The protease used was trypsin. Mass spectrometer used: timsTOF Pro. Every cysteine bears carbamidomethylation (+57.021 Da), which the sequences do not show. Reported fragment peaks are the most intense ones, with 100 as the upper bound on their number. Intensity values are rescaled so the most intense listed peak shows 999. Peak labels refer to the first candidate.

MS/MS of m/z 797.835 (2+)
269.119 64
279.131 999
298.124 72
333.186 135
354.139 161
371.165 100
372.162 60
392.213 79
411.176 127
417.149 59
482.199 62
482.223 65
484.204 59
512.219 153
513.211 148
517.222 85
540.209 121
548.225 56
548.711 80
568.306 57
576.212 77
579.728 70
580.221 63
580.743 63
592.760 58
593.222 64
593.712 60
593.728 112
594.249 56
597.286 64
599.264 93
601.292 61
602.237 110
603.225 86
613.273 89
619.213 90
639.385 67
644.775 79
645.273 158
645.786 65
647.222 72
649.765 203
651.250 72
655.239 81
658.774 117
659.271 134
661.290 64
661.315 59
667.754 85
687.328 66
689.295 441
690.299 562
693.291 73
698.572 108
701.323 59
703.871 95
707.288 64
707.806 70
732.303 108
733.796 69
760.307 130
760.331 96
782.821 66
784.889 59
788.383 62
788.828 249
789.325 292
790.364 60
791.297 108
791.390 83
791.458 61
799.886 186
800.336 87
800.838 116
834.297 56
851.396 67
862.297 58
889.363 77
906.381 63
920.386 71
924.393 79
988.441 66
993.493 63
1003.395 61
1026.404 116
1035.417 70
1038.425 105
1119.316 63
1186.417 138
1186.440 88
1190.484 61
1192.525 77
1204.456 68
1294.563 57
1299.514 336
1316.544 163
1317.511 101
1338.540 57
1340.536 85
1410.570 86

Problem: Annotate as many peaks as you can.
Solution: 279.131 (y2 +PY) | 392.213 (y3 +L) | 689.295 (y5 +HC) | 760.331 (y6 +A) | 1038.425 (y8 +DY) | 1338.540 (y11 +GGW) | 733.796 (y13²⁺ +GA) | 371.165 (b5) | 906.381 (b9) | 602.237 (b11²⁺ +HC) | 1316.544 (b12 +L) | 658.774 (b12²⁺) | 707.288 (b13²⁺ +P) | 354.139 (b5-NH3) | 540.209 (b6-NH3) | 655.239 (b7-NH3) | 889.363 (b9-NH3) | 1026.404 (b10-NH3) | 513.211 (b10-H2O²⁺) | 1186.440 (b11-NH3) | 593.222 (b11-H2O²⁺) | 593.728 (b11-NH3²⁺) | 1299.514 (b12-NH3) | 649.765 (b12-H2O²⁺) | 788.828 (precursor-H2O²⁺) | 789.325 (precursor-NH3²⁺) | 372.162 (internal YAH) | 411.176 (internal HCL) | 659.271 (b12²⁺ iso1)

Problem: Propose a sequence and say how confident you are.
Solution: QGAGGWDYAHCLPY, 99%

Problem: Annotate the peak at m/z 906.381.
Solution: mz=906.381; ion=b9; description=the first 9 residues (QGAGGWDYA), charge 1+

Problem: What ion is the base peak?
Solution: The identity of the m/z 279.131 peak is y2: the last 2 residues (PY), charge 1+.

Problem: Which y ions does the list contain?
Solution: y2, y3, y5, y6, y8, y11 and y13.